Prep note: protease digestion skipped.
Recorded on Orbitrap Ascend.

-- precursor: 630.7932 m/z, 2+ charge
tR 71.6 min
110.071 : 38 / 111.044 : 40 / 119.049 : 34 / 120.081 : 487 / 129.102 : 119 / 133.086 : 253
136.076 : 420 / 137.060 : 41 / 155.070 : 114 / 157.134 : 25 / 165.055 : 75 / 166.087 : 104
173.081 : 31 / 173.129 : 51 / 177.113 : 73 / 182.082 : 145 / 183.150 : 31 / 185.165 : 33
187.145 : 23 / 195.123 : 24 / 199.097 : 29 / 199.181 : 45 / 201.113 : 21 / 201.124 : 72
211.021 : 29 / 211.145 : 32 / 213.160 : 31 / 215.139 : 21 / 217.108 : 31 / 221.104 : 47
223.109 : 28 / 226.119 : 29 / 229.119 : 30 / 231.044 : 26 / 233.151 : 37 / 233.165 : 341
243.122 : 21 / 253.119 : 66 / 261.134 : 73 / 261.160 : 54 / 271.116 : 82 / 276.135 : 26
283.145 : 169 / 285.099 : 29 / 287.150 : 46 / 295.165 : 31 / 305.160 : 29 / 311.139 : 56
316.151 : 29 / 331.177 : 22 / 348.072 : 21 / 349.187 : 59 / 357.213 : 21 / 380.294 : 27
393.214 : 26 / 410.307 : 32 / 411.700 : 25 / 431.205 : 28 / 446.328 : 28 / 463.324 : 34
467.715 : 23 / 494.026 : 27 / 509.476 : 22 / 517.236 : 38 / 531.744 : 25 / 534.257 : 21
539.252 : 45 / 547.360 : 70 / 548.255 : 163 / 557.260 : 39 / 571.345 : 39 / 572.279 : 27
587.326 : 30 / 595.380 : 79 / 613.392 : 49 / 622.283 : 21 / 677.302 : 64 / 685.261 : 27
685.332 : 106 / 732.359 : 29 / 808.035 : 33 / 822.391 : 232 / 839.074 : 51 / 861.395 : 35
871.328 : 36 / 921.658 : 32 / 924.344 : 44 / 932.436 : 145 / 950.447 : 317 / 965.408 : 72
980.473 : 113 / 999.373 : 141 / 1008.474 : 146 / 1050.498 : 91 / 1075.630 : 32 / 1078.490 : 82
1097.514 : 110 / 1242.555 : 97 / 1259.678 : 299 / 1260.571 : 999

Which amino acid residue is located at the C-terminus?
F, phenylalanine.

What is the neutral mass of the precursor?
It comes to 1259.572 Da, via (m/z − 1.00728) × 2.

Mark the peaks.
y1 +F at 166.087, y2 +S at 253.119, y5 +REF at 685.332, y6 +H at 822.391, y6^2 at 411.700, y7 +Q at 950.447, y8 +F at 1097.514, b2 +YF at 311.139, b5 +QHR at 732.359, b6 +E at 861.395, b6^2 at 431.205, b7 +F at 1008.474, b8^2 +S at 548.255, y7-18 at 932.436, b8-18^2 at 539.252, a2 at 283.145, a7 at 980.473, parent-17^2 at 622.283, immonium H at 110.071, immonium F at 120.081, immonium Y at 136.076

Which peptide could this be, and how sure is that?
* YFQHREFSF: 0.99